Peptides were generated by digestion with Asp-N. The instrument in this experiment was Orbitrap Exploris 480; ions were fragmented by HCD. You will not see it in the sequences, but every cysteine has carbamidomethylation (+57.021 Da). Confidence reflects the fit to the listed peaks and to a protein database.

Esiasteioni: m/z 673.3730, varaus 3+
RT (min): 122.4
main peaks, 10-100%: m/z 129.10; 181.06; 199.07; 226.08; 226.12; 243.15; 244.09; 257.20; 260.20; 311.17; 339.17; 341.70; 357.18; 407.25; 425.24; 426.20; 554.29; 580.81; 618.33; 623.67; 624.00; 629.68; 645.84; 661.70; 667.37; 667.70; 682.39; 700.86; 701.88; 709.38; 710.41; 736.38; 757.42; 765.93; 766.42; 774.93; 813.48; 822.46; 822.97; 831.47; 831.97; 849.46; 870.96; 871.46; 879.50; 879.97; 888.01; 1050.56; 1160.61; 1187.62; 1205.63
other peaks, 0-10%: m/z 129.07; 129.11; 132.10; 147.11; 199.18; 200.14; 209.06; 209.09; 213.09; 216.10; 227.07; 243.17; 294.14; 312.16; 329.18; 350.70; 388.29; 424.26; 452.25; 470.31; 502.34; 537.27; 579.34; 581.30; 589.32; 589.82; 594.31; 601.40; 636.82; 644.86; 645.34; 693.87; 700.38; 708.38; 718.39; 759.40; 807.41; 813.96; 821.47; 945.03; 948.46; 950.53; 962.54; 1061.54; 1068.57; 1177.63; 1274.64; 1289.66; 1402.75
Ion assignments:
- y1 +I, 132.10
- y2 +K, 260.20
- y3 +K, 388.29
- y4 +N, 502.34
- y5 +V, 601.40
- y7 +PD, 813.48
- y7++, 407.25
- y12++, 710.41
- y13++ +E, 774.93
- y14++ +L, 831.47
- y15++ +L, 888.01
- y16++ +N, 945.03
- b2 +EN, 244.09
- b3 +L, 357.18
- b9, 1068.57
- b10 +H, 1205.63
- b15++, 879.97
- y2-NH3, 243.17
- y13-H2O++, 765.93
- y13-NH3++, 766.42
- y14-H2O++, 822.46
- y14-NH3++, 822.97
- y15-NH3++, 879.50
- b2-H2O, 226.08
- b2-NH3, 227.07
- b3-H2O, 339.17
- b4-H2O, 452.25
- b9-H2O, 1050.56
- b10-H2O, 1187.62
- b10-H2O++, 594.31
- b15-H2O++, 870.96
- b15-NH3++, 871.46
- a2, 216.10
- a3, 329.18
- a10, 1177.63
- prec-H2O+++, 667.37
- prec-NH3+++, 667.70
- int PD, 213.09
- int NK, 243.15
- int KK, 257.20
- int PDV, 312.16
- int PDVN, 426.20
- int VNKK, 470.31
- int PDVNK, 554.29
- int PDVNKK, 682.39
- y14++ iso1, 831.97
Match: ENLLEALREHPDVNKKI [99%]
Chemical formula: C88H148N26O28
Mass error: +0.8 ppm
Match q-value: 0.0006
Neutral mass: 2017.097 Da
Termini: one end was not made by the enzyme
Order not shown by the fragments: A6-E9, P11-D12